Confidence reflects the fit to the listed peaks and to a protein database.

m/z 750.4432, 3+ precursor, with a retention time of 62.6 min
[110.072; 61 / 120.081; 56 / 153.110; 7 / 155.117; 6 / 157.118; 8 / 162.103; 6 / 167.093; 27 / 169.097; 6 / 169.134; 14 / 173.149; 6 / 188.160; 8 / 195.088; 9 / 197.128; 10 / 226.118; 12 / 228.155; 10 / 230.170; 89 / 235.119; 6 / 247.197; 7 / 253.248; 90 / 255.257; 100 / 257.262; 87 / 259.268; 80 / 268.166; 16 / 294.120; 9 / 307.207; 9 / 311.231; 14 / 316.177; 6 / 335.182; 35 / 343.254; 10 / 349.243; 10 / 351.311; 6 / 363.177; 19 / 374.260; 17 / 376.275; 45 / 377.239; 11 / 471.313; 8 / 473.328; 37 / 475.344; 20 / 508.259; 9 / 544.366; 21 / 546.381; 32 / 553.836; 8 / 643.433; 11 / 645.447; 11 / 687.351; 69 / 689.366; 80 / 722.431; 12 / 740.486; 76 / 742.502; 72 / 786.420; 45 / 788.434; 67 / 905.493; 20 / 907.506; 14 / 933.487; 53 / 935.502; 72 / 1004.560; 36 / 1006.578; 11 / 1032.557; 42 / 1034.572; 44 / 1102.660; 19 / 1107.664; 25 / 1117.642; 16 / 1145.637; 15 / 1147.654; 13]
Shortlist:
- (tmt)-LSSGDVFVIPAGHPVS(-h2o)VK(tmt), probable, 90%
Mods: a TMT 6/10/11-plex tag on the N-terminus, dehydration on S16 and a TMT 6/10/11-plex tag on K18; Explained intensity: 41%; Bonds covered: 11 of 17; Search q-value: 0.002; Taxon: Pisum sativum; Neutral mass: 2248.308 Da; Order not fixed by the main ion series: S2-D5, P10-H13
Annotation: whole tag = 230.170 | b5 = 689.366 | y5 = 740.486 | b7 = 935.502 | b6 = 788.434 | Imm-H = 110.072 | Imm-F = 120.081 | y1 = 376.275 | b8 = 1034.572 | y3 = 544.366 | y2 = 475.344 | y9 = 1102.660 | int PAGH = 363.177 | int VS(-h2o)V = 268.166 | a7 = 907.506 | b9 = 1147.654 | y12-H2O++ = 722.431 | int PAG = 226.118 | a8 = 1006.578 | y4 = 643.433 | b1 = 343.254

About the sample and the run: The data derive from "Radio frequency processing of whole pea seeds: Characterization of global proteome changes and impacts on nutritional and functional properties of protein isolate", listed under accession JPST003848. Organism(s): Lathyrus oleraceus subsp. oleraceus. Sample details: material: seed protein isolate. Proteins were proteolysed with trypsin. Which instrument? Q Exactive.